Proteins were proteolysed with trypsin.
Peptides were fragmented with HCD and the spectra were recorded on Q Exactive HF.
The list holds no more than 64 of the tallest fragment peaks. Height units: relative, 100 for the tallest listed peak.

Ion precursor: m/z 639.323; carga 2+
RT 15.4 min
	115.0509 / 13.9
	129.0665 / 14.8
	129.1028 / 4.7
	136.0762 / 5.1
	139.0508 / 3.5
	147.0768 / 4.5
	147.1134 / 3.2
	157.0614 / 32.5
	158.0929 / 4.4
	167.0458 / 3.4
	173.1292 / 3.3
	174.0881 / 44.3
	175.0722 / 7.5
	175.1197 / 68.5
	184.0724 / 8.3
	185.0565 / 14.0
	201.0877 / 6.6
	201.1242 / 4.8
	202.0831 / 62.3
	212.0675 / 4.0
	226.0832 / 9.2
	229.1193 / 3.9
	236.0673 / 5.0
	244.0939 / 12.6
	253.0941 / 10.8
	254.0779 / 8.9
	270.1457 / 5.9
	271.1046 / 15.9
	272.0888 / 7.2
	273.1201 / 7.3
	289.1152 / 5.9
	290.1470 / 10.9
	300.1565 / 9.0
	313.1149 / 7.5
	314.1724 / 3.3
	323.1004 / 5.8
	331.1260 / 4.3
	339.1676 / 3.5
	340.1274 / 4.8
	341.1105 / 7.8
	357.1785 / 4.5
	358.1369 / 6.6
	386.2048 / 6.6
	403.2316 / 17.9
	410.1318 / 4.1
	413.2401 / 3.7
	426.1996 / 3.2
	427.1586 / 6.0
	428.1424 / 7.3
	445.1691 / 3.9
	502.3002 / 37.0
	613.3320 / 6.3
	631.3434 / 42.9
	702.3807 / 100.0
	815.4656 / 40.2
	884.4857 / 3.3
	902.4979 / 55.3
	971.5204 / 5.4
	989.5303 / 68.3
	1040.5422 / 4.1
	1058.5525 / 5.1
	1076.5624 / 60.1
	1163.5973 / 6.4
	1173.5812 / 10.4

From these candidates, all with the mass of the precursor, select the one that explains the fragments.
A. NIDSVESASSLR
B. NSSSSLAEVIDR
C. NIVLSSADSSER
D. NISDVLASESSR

Candidate B, NSSSSLAEVIDR. How many b and y ions does each candidate match? 2 for A, 13 for B, 2 for C and 2 for D.

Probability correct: 99%
Annotated peaks: y1 at 175.1197; y2 at 290.1470; y3 at 403.2316; y4 at 502.3002; y5 at 631.3434; y6 at 702.3807; y7 at 815.4656; y8 at 902.4979; y9 at 989.5303; y10 at 1076.5624; y11 at 1163.5973; b2 at 202.0831; b3 at 289.1152; y1-NH3 at 158.0929; y2-NH3 at 273.1201; y3-NH3 at 386.2048; y5-H2O at 613.3320; y8-H2O at 884.4857; y9-H2O at 971.5204; y10-H2O at 1058.5525; b2-H2O at 184.0724; b2-NH3 at 185.0565; b3-H2O at 271.1046; b3-NH3 at 272.0888; b4-H2O at 358.1369; b5-H2O at 445.1691; a2 at 174.0881; internal-SS-CO at 147.0768; internal-SS-H2O at 157.0614; internal-SL-CO at 173.1292; internal-SS at 175.0722; internal-AE at 201.0877; internal-SL at 201.1242; internal-EV at 229.1193; internal-AEV at 300.1565; internal-LAE at 314.1724; internal-LAEV at 413.2401